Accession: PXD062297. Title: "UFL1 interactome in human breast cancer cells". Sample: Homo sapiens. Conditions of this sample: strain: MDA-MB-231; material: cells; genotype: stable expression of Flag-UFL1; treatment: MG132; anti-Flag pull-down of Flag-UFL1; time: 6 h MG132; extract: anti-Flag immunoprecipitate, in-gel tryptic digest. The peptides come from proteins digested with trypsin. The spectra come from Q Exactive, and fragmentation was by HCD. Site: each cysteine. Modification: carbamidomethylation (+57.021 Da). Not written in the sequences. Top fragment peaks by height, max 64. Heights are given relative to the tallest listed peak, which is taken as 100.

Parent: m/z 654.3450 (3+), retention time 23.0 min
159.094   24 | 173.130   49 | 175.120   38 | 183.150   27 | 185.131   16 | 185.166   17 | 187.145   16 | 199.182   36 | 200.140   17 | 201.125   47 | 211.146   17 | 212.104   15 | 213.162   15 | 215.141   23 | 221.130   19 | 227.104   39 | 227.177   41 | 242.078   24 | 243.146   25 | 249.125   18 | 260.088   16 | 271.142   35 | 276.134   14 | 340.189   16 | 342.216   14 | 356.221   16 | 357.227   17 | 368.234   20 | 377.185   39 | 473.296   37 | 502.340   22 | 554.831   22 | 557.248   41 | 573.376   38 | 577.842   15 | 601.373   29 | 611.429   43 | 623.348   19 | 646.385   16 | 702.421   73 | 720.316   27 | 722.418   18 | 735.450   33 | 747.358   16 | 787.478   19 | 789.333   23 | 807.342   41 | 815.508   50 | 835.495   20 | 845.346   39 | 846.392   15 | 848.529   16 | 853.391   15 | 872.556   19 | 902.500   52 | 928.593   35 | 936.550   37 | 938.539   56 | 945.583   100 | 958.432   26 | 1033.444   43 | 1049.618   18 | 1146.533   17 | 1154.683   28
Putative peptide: HGSGAFYSPELLEALTLR
Match confidence: 99%
Calculated mass: 1960.0054 Da; Precursor mass error: +3.9 ppm; Share of listed intensity explained: 29%; Backbone bonds with an ion: 9 of 17; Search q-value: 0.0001; Species: Homo sapiens; Measured neutral mass: 1960.013 Da; Order not fixed by the main ion series: H1-F6, P9-E10, L15-L17
Peak labels:
  175.120 y1
  340.189 PEL internal
  356.221 ELL internal
  502.340 y4
  557.248 b6
  573.376 y5
  577.842 y10++
  702.421 y6
  720.316 b7
  789.333 b8-H2O
  807.342 b8
  815.508 y7
  928.593 y8
  1033.444 b10
  1146.533 b11
  1154.683 y10
Probably co-isolated: GHYTEGAELVDSVLDVVR/3 at m/z 653.67, with y5 601.373, y7 787.478, b8 845.346, y8 902.500, b9 958.432